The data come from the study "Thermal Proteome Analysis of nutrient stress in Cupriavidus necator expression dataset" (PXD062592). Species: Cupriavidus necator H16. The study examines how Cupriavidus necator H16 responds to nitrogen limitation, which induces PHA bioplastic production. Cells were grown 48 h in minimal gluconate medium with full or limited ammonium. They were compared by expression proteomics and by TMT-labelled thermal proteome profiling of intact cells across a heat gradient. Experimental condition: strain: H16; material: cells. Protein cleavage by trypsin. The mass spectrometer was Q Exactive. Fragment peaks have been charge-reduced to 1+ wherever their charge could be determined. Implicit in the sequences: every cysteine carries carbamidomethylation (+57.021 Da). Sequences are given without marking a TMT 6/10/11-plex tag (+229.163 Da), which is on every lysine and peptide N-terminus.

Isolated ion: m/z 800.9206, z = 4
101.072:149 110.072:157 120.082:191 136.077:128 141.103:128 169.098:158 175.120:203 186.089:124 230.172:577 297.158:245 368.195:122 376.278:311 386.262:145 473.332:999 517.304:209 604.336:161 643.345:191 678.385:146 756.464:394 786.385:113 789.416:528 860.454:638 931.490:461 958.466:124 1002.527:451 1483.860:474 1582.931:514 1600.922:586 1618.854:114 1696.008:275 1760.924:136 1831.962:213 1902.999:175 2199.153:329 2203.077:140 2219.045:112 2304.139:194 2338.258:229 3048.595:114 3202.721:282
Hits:
1) GVMSGQAAAPAQAAAAGAGGGELGLLPWPK with a calcium ion in place of two protons (+37.947 Da); the site is not settled: 90%
What each peak is:
101.072  imm Q
141.103  int(AP-CO)
169.098  int(AP)
186.089  int(GQ)
230.172  tag ion
297.158  int(PAQ)
368.195  int(APAQ)
376.278  y1
386.262  b2
473.332  y2
517.304  b3
604.336  b4
643.345  b5-H2O
756.464  y4
789.416  b6
860.454  b7
931.490  b8
1002.527  b9
1618.854  y14
1760.924  y16
1831.962  y17
1902.999  y18
2199.153  y21
2219.045  b24